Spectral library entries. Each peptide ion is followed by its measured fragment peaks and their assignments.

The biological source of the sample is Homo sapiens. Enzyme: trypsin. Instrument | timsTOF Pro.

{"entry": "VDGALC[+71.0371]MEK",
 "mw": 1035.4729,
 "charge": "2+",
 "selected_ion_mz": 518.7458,
 "peak_mz": [268.129, 323.173, 332.197, 398.184, 407.200, 432.222, 435.141, 451.222, 500.237, 521.257, 531.225, 545.304, 554.275, 563.233, 575.314, 581.243, 616.346, 620.330, 621.321, 662.347, 666.358, 694.328, 695.327, 715.414, 719.368, 742.342, 751.367, 752.367, 761.255, 765.367, 766.367, 778.385, 781.353, 820.419, 822.386, 907.451, 919.390, 937.411, 949.476, 1017.500],
 "rel_int": [0.13, 0.08, 0.11, 0.14, 0.07, 0.09, 0.14, 0.14, 0.12, 0.26, 0.08, 0.12, 0.25, 0.08, 0.12, 0.99, 0.40, 0.13, 0.11, 0.09, 0.12, 0.21, 0.30, 0.18, 0.42, 0.11, 0.13, 0.16, 0.08, 0.10, 0.13, 0.10, 0.10, 0.45, 1.00, 0.09, 0.23, 0.99, 0.09, 0.22],
 "ion": ["", "", "", "", "y3", "", "int. C[+71.0371]ME", "", "", "", "", "", "", "y4-H2O", "", "y4", "", "", "", "", "", "y5", "", "", "", "", "", "", "", "y6", "", "", "", "", "y7", "", "", "y8", "", ""]}
Confidence: near certain

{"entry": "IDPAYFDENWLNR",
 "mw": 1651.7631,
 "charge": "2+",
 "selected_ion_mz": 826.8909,
 "peak_mz": [284.126, 289.163, 332.163, 397.210, 447.189, 451.232, 492.261, 532.275, 548.253, 560.274, 588.325, 594.257, 602.319, 683.380, 702.368, 703.825, 707.347, 723.295, 755.352, 761.852, 815.376, 829.490, 831.414, 837.341, 905.442, 946.438, 958.387, 959.521, 1093.505, 1098.496, 1256.571, 1265.518, 1317.631, 1327.605, 1407.638, 1424.660, 1424.669, 1426.672, 1539.684, 1635.755],
 "rel_int": [0.06, 0.03, 0.04, 0.06, 0.02, 0.03, 0.03, 0.03, 0.02, 0.12, 0.06, 0.06, 0.04, 0.02, 0.09, 0.03, 0.05, 0.02, 0.02, 0.02, 0.02, 0.02, 0.10, 0.02, 0.02, 0.20, 0.02, 0.02, 0.37, 0.02, 0.25, 0.02, 0.02, 0.06, 0.06, 1.00, 0.03, 0.05, 0.05, 0.02],
 "ion": ["int. DPA", "y2", "int. PAY", "b4", "int. DPAY", "", "", "a5", "", "b5", "y4", "int. PAYFD", "", "", "y5", "y11-H2O²⁺", "b6", "int. PAYFDE", "", "", "", "", "y6", "", "", "y7", "", "", "y8", "", "y9", "", "", "y10", "y11-NH3", "y11", "", "", "y12", ""]}
Confidence: near certain